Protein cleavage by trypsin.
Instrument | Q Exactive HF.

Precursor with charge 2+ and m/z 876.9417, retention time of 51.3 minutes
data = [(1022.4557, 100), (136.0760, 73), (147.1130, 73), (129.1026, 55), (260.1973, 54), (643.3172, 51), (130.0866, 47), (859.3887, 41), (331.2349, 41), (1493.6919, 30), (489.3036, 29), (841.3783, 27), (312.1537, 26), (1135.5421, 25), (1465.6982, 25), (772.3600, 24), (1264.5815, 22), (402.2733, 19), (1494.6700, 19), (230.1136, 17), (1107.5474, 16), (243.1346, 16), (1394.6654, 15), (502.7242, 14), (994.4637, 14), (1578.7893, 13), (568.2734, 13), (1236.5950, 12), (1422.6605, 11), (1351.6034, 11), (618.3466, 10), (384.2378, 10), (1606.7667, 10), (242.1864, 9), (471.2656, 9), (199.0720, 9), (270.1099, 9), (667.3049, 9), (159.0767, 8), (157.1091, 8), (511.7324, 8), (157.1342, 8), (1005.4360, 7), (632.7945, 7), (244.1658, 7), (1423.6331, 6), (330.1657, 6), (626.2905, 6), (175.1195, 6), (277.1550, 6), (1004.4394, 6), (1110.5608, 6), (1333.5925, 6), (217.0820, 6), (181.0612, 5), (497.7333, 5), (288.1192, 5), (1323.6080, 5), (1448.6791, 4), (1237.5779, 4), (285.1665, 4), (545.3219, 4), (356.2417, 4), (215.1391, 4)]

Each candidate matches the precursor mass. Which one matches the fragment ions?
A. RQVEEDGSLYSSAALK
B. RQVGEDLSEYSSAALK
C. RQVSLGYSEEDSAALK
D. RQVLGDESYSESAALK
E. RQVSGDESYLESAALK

Result: E, RQVSGDESYLESAALK. Matched b and y fragment ions: 13 for A, 13 for B, 14 for C, 16 for D and 23 for E.

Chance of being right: 99%
Peak assignments:
ion	m/z
y(1)	147.1130
y(2)	260.1973
y(3)	331.2349
y(4)	402.2733
y(5)	489.3036
y(6)	618.3466
y(10)	1110.5608
b(2)	285.1665
b(3)	384.2378
b(4)	471.2656
b(6)	643.3172
b(7)	772.3600
b(8)	859.3887
b(9)	1022.4557
b(9)^2+	511.7324
b(10)	1135.5421
b(10)^2+	568.2734
b(11)	1264.5815
b(11)^2+	632.7945
b(12)	1351.6034
b(13)	1422.6605
b(14)	1493.6919
b(15)	1606.7667
y(1)-H2O	129.1026
y(1)-NH3	130.0866
y(2)-H2O	242.1864
b(6)-NH3	626.2905
b(8)-H2O	841.3783
b(9)-H2O	1004.4394
b(9)-NH3	1005.4360
b(9)-H2O^2+	502.7242
b(12)-H2O	1333.5925
b(12)-H2O^2+	667.3049
a(3)	356.2417
a(9)	994.4637
a(10)	1107.5474
a(11)	1236.5950
a(13)	1394.6654
a(14)	1465.6982
int. SA	159.0767
int. ES-H2O	199.0720
int. LE-CO	215.1391
int. ES	217.0820
int. SAA	230.1136
int. LE	243.1346
int. ESA-H2O	270.1099
int. YL	277.1550
int. ESA	288.1192
int. LES-H2O	312.1537
int. LES	330.1657
immonium Y	136.0760